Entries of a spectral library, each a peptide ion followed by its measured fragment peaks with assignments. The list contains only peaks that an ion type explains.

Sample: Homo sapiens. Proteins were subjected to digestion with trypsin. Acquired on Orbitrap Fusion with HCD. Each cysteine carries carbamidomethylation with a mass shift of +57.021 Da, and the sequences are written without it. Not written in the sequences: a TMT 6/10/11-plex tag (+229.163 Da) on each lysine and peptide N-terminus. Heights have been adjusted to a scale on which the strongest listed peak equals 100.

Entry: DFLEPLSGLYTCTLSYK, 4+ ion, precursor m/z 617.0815
102.055 [5] imm. E
120.081 [3] imm. F
133.043 [3] imm. C(cam)
136.076 [16] imm. Y
183.149 [6] internal-PL-CO
211.144 [3] internal-PL
230.170 [4] tag ion
237.123 [2] internal-YT-CO
258.145 [4] internal-LSG
262.086 [2] internal-TC
265.118 [3] internal-YT
270.172 [2] y2++
280.165 [2] internal-PLS-H2O
298.176 [3] internal-PLS
345.197 [3] b1
355.197 [2] internal-PLSG
376.275 [31] y1
464.271 [3] a2
468.280 [3] internal-PLSGL
492.265 [20] b2
539.339 [35] y2
577.355 [4] a3
605.350 [28] b3
608.360 [2] y3-H2O
626.371 [68] y3
631.344 [4] internal-PLSGLY
706.396 [8] a4
716.384 [2] b4-H2O
734.393 [100] b4
739.456 [16] y4
822.492 [1] y5-H2O
831.443 [2] b5
840.503 [10] y5
944.529 [6] b6
1000.536 [5] y6
1031.560 [2] b7
1070.569 [2] b8-H2O
1088.583 [11] b8
1101.580 [7] y7
1201.666 [8] b9
1264.635 [2] y8
ID confidence: 99%

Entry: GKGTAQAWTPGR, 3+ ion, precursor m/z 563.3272
159.092 [17] imm. W
175.119 [50] y1
230.170 [78] tag ion
312.167 [61] y3-NH3
329.193 [39] y3
401.763 [19] b4++
430.240 [19] y4
437.281 [24] b5++
501.312 [60] b6++
536.830 [100] b7++
557.327 [36] p-H2O+++
557.658 [43] p-H2O+++ M+1
616.319 [23] y5
629.869 [57] b8++
671.391 [14] b9-H2O++
680.393 [88] b9++
687.359 [31] y6
757.428 [23] b11++
815.417 [21] y7
886.456 [19] y8
ID confidence: 99%

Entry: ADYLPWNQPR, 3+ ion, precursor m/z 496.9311
136.076 [9] imm. Y
159.091 [3] imm. W
175.119 [6] y1
230.170 [5] tag ion
255.145 [7] y2-NH3
256.145 [10] internal-PW-CO
272.172 [9] y2
273.212 [2] a1
284.139 [7] internal-PW
301.207 [5] b1
383.203 [2] y3-NH3
398.181 [3] internal-PWN
399.207 [13] y6++
400.233 [4] y3
416.234 [76] b2
514.273 [38] y4
526.241 [5] internal-PWNQ
551.303 [20] a3
579.298 [100] b3
664.388 [12] a4
683.326 [3] y5-NH3
692.382 [40] b4
700.353 [42] y5
780.380 [5] y6-NH3
797.406 [76] y6
ID confidence: 99%

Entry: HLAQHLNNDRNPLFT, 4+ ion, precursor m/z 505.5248
102.055 [8] y1-H2O
110.071 [27] imm. H
120.066 [25] y1
120.081 [76] imm. F
230.170 [21] tag ion
249.123 [9] y2-H2O
267.134 [12] y2
340.207 [4] b4++
367.229 [10] b1
408.738 [19] b5++
465.279 [8] b6++
476.926 [19] b10+++
480.312 [7] b2
514.941 [100] b11+++
547.293 [35] b12+++
551.352 [10] b3
584.989 [7] b13+++
679.409 [23] b4
763.396 [5] b11-NH3++
771.909 [43] b11++
772.411 [45] b11++ M+1
876.976 [5] b13++
ID confidence: 99%

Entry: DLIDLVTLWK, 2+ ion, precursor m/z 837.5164
159.092 [5] imm. W
230.170 [53] tag ion
345.197 [42] b1
376.275 [49] y1
430.286 [13] a2
458.281 [37] b2
543.369 [8] a3
562.355 [51] y2
571.366 [26] b3
675.439 [24] y3
686.393 [100] b4
776.488 [52] y4
799.477 [41] b5
828.515 [9] p-H2O++
870.548 [4] a6
875.559 [20] y5
898.544 [39] b6
981.586 [16] b7-H2O
988.641 [39] y6
999.593 [30] b7
1094.665 [20] b8-H2O
1103.667 [33] y7
1112.679 [14] b8
1216.752 [15] y8
1298.757 [8] b9
1329.837 [10] y9
ID confidence: 99%